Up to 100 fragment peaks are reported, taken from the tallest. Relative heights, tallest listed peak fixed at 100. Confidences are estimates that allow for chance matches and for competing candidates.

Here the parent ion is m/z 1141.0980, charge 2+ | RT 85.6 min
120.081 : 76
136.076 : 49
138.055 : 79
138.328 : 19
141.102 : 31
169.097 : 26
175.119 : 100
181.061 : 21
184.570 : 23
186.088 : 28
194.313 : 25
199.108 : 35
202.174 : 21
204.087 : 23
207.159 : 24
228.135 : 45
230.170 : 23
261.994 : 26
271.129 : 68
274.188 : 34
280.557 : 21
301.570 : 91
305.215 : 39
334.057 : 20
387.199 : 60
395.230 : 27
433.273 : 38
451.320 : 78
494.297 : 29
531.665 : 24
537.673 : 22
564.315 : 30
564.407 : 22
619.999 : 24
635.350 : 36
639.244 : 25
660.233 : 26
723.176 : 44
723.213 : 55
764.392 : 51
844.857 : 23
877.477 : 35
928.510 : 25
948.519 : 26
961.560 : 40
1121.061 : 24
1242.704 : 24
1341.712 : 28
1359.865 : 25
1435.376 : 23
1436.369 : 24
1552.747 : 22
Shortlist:
- [TMTpro]-QMAEIAVNAVLTVADM[Oxidation]ER, high, 90%
Mods: a TMTpro tag on the N-terminus and oxidation on M16 | Monoisotopic mass: 2280.1778 Da | Share of listed intensity explained: 22% | Cleavages seen: 7 of 17 | Source protein: T-complex protein 1 subunit epsilon (Cct5, Q68FQ0) | Position in protein: 184-201 | Measured neutral mass: 2280.181 Da | Residues the ladder does not order: V7-E17
Explained peaks: 175.119 is y1, 305.215 is intact tag, 387.199 is y3-CH4SO, 433.273 is b1, 564.315 is b2, 635.350 is b3, 764.392 is b4, 877.477 is b5, 948.519 is b6

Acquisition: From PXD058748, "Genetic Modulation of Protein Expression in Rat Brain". The sample was prepared from Rattus norvegicus. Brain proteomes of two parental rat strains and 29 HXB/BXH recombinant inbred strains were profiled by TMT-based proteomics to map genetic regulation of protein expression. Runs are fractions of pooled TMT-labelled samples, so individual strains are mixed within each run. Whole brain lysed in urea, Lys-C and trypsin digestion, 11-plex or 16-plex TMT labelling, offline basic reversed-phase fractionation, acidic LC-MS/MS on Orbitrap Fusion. The sample: material: whole brain. Proteins were proteolysed with trypsin. Fragment spectra were generated by HCD and measured on Orbitrap Fusion.